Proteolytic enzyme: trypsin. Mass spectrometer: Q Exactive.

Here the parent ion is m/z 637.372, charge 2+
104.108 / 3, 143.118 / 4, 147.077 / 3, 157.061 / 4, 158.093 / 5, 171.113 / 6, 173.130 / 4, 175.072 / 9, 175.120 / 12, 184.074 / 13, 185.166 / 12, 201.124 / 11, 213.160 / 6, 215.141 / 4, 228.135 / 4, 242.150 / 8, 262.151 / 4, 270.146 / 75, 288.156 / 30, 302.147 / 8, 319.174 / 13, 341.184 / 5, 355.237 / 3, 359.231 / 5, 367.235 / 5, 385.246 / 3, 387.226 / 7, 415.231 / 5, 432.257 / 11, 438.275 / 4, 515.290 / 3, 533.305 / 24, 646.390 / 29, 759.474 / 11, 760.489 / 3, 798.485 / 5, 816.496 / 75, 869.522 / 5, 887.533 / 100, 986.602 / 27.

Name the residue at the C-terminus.
It is arginine (R).

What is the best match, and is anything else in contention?
SSLVAGLLTIGSR
Assignment confidence: very strong

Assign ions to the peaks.
m/z 175.12: y1
m/z 262.15: y2
m/z 319.17: y3
m/z 432.26: y4
m/z 533.31: y5
m/z 646.39: y6
m/z 759.47: y7
m/z 816.50: y8
m/z 887.53: y9
m/z 986.60: y10
m/z 175.07: b2
m/z 288.16: b3
m/z 387.23: b4
m/z 158.09: y1-NH3
m/z 302.15: y3-NH3
m/z 415.23: y4-NH3
m/z 798.49: y8-H2O
m/z 869.52: y9-H2O
m/z 157.06: b2-H2O
m/z 270.15: b3-H2O
m/z 147.08: a2
m/z 359.23: a4
m/z 143.12: int VA-CO
m/z 171.11: int VA
m/z 173.13: int SL-CO
m/z 185.17: int LV-CO
m/z 201.12: int SL
m/z 213.16: int LV
m/z 215.14: int LT
m/z 228.14: int VAG
m/z 242.15: int AGL
m/z 355.24: int AGLL
m/z 385.25: int GLLT